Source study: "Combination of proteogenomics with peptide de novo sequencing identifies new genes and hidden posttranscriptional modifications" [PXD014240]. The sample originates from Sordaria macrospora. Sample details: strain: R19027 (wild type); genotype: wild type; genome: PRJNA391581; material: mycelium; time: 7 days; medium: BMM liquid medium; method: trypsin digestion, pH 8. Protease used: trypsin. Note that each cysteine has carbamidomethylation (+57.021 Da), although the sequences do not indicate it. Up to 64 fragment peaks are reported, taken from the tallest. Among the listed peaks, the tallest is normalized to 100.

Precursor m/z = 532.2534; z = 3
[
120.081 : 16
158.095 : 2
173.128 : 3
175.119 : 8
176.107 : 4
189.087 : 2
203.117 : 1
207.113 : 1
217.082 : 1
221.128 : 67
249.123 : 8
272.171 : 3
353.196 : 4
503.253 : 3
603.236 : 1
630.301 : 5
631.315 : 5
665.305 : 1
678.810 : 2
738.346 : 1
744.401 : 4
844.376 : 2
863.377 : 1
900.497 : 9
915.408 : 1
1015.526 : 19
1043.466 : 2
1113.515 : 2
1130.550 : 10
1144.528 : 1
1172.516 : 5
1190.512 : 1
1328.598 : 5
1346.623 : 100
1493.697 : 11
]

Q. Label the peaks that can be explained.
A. 175.12 [y1], 503.25 [y4], 631.32 [y5], 744.40 [y6], 900.50 [y7], 1015.53 [y8], 1130.55 [y9], 630.30 [y10²⁺], 1346.62 [y11], 1493.70 [y12], 249.12 [b2], 158.10 [y1-NH3], 665.31 [y11-NH3²⁺], 738.35 [y12-H2O²⁺], 221.13 [a2], 189.09 [internal SE-CO], 217.08 [internal SE], 120.08 [F immonium]

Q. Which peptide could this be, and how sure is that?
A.
  TFSEDDRIQAQER - 0.99

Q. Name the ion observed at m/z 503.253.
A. The peak at m/z 503.253 belongs to y4, i.e. the last 4 residues (AQER), charge 1+.

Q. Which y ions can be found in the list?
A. y1, y4, y5, y6, y7, y8, y9, y10, y11 and y12.

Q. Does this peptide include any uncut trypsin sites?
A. 1 in total, after R7.

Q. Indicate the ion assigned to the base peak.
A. The ion y11 accounts for m/z 1346.623: the last 11 residues (SEDDRIQAQER), charge 1+.